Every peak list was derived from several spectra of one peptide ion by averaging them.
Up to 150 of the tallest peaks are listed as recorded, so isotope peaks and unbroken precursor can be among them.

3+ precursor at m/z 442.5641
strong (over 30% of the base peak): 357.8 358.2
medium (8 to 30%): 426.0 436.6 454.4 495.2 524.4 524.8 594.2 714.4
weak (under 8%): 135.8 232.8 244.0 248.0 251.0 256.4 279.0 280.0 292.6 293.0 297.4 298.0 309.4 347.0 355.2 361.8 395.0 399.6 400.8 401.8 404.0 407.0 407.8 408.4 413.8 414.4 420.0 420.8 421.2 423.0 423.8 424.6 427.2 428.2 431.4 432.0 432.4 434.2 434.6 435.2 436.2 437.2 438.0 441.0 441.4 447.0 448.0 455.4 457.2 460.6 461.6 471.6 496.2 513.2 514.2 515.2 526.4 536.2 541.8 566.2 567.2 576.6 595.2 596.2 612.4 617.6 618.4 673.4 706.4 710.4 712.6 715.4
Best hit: DYFSVPYPLPK - 0.99
Modifications: none; Molecular formula: C66H92N12O17; Monoisotopic mass: 1324.6703 Da; Backbone bonds with an ion: 5 of 10; Order not shown by the fragments: D1-Y2, P6-Y7, P8-K11
Interpreted peaks: 454.4 is y4, 714.4 is y6, 357.8 is y6^2, 524.4 is y9^2, 279.0 is b2, 426.0 is b3, 513.2 is b4, 495.2 is b4-H2O, 594.2 is b5-H2O, 455.4 is y4 13C, 496.2 is b4-H2O 13C, 595.2 is b5-H2O 13C, 715.4 is y6 13C

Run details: organism=Danio rerio. Spectra were acquired by CID fragmentation. Fragment masses are of low resolution, good to about 0.5 m/z.